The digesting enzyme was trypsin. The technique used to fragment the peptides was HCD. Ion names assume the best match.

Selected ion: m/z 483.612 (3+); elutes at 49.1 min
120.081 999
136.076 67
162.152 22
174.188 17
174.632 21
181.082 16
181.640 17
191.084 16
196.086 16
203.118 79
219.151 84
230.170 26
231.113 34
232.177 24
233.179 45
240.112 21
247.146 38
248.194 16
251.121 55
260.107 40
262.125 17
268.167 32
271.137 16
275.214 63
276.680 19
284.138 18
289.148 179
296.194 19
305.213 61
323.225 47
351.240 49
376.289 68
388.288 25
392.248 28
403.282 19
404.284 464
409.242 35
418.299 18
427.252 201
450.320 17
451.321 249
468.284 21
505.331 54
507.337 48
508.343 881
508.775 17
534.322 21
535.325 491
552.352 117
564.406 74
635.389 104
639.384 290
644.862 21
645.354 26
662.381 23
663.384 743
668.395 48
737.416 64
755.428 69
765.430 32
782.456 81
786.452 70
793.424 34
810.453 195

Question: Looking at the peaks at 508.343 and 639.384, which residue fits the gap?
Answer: A residue mass of 131.040, that of methionine (M), matches the observed gap of 131.041.

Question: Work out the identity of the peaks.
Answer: 451.321 y1 +K[TMTpro] | 508.343 y2 +G | 639.384 y3 +M | 786.452 y4 +F | 404.284 b1 +[TMTpro]-V | 535.325 b2 +M | 663.384 b3 +Q | 810.453 b4 +F | 793.424 b4-NH3 | 376.289 a1 | 635.389 a3 | 782.456 a4 | 260.107 internal-MQ | 120.081 imm F | 305.213 intact tag

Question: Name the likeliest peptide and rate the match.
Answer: [TMTpro]-VMQFMGK[TMTpro] (firm)

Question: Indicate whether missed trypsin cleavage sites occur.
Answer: Zero missed sites.

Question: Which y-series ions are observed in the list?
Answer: y1, y2, y3 and y4.